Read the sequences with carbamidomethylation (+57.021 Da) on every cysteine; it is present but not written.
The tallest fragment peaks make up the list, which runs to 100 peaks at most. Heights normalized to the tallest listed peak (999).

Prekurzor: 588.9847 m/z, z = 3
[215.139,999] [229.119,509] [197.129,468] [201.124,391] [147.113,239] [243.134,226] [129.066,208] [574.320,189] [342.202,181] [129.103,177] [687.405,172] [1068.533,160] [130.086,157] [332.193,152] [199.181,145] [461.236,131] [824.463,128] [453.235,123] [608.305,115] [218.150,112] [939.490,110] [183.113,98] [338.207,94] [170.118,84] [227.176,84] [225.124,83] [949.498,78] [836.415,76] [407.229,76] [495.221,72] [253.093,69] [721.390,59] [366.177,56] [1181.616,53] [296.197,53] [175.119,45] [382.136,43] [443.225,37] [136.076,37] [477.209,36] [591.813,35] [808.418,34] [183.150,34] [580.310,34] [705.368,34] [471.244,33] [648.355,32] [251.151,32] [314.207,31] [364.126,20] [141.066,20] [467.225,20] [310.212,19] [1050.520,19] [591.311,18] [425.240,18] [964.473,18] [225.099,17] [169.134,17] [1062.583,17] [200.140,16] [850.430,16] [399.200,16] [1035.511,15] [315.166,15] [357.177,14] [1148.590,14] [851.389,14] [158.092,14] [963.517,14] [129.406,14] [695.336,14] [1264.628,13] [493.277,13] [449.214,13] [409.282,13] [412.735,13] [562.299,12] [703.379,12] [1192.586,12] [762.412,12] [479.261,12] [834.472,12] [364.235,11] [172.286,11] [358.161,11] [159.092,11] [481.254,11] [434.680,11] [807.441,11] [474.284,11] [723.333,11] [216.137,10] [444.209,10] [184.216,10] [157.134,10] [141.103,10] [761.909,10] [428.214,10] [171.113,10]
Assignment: EILDLLEDHLIENAK
Estimated confidence: 99%
Modifications: none
Theoretical neutral mass: 1763.9305 Da
Mass error: +1.0 ppm
Cleavages seen: 13 of 14
Residues the ladder does not order: E1-I2
Peak assignments: 129.103 y1-H2O, 130.086 y1-NH3, 147.113 y1, 199.181 internal-IL-CO, 200.140 y2-H2O, 201.124 y2-NH3, 215.139 a2, 218.150 y2, 225.099 internal-DH-CO, 225.124 b2-H2O, 227.176 internal-IL, 229.119 internal-LD, 243.134 b2, 251.151 internal-HL, 253.093 internal-DH, 315.166 y3-NH3, 332.193 y3, 338.207 b3-H2O, 342.202 internal-ILD, 357.177 internal-IEN, 358.161 internal-LED, 364.126 internal-EDH-H2O, 364.235 internal-HLI, 366.177 internal-DHL, 382.136 internal-EDH, 412.735 y7(2+), 428.214 internal-IENA, 443.225 y4-H2O, 444.209 y4-NH3, 453.235 b4-H2O, 461.236 y4, 471.244 b4, 479.261 internal-DHLI, 493.277 internal-HLIE, 495.221 internal-LEDH, 574.320 y5, 591.311 y10(2+), 687.405 y6, 705.368 y12(2+), 761.909 y13(2+), 762.412 y13(2+) M+1, 807.441 y7-NH3, 824.463 y7, 939.490 y8, 1050.520 y9-H2O, 1068.533 y9, 1181.616 y10

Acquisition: Protease: trypsin. The spectra were recorded on Q Exactive.